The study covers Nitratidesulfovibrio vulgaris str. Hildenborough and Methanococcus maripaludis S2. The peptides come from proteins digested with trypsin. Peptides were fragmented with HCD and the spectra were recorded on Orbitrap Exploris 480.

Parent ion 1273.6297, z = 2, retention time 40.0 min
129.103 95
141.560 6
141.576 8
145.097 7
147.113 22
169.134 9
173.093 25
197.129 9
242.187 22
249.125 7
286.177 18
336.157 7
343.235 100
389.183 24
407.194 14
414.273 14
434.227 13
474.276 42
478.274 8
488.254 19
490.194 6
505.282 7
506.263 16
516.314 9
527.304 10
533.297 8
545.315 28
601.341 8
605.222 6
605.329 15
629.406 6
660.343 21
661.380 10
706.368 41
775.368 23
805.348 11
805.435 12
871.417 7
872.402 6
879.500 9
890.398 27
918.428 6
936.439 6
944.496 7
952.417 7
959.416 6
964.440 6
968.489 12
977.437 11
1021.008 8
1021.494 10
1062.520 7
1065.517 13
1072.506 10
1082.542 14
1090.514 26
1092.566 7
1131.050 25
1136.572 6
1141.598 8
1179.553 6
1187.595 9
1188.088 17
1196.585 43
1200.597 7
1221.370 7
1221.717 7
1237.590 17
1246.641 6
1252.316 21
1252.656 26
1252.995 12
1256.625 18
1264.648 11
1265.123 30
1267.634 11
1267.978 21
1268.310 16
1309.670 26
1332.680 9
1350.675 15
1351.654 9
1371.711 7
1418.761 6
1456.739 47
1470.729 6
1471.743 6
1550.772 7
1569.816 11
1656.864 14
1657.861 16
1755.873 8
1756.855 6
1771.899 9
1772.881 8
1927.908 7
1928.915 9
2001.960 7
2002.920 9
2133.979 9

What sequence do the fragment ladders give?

The precursor ion at m/z 1273.6297 carries charge 2+, so its neutral mass is 2545.245 Da.

The y-ion series, read from the C-terminus, with a start of 19.018 (water plus a proton):
y1 147.113: +128.095 = K
y3 343.235: +196.122 = possibly P + V
y4 474.276: +131.041 = M
y6 706.368: +232.092 = possibly M + T
y7 805.435: +99.067 = V
y8 968.489: +163.054 = Y
y9 1082.542: +114.053 = N
y10 1196.585: +114.043 = N
y11 1309.670: +113.085 = L/I
y12 1456.739: +147.069 = F
y13 1569.816: +113.077 = L/I
y14 1656.864: +87.048 = S
y15 1771.899: +115.035 = D
y17 2001.960: +230.061 = possibly D + D
Between the last y ion and the whole peptide (MH+): 544.29 = a stretch of undetermined residues

b ions, from the N-terminus, starting at a proton (1.007):
b2 173.093: +172.086 = possibly A + T
b3 286.177: +113.084 = L/I
b4 414.273: +128.096 = K
b5 545.315: +131.042 = M
b6 660.343: +115.028 = D
b7 775.368: +115.025 = D
b8 890.398: +115.030 = D
b9 977.437: +87.039 = S
b10 1090.514: +113.077 = L/I
b11 1237.590: +147.076 = F
b12 1350.675: +113.085 = L/I

These steps get as far as <172.086>LKMDDDSLFLNNYV<232.092>M<196.122>K, leaving the gaps open. L stands for leucine or isoleucine, which have the same mass.

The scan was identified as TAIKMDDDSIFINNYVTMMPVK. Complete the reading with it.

172.086 Da is TA, whose residues add up to 172.085.
232.092 Da is TM, whose residues add up to 232.088.
196.122 Da is PV, whose residues add up to 196.121.
The peptide's calculated mass is 2545.227 Da.

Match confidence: near certain
Fragment assignments:
y1-H2O: 129.10
a2: 145.10
y1: 147.11
int(PV-CO): 169.13
b2: 173.09
int(PV): 197.13
int(IK): 242.19
b3: 286.18
y3: 343.24
b4: 414.27
y4: 474.28
int(IKMD): 488.25
b5-H2O: 527.30
b5: 545.32
b6: 660.34
y6: 706.37
b7: 775.37
y7: 805.44
b15++: 871.42
b8: 890.40
b9-H2O: 959.42
y8: 968.49
b9: 977.44
a10: 1062.52
y9-NH3: 1065.52
b10-H2O: 1072.51
y9: 1082.54
b10: 1090.51
y19++: 1131.05
y10-NH3: 1179.55
y20++: 1187.60
y20++ M+1: 1188.09
y10: 1196.59
b11: 1237.59
precursor-NH3++: 1265.12
y11: 1309.67
b12: 1350.68
y12: 1456.74
y13: 1569.82
y14: 1656.86
y14 M+1: 1657.86
y15: 1771.90
y17: 2001.96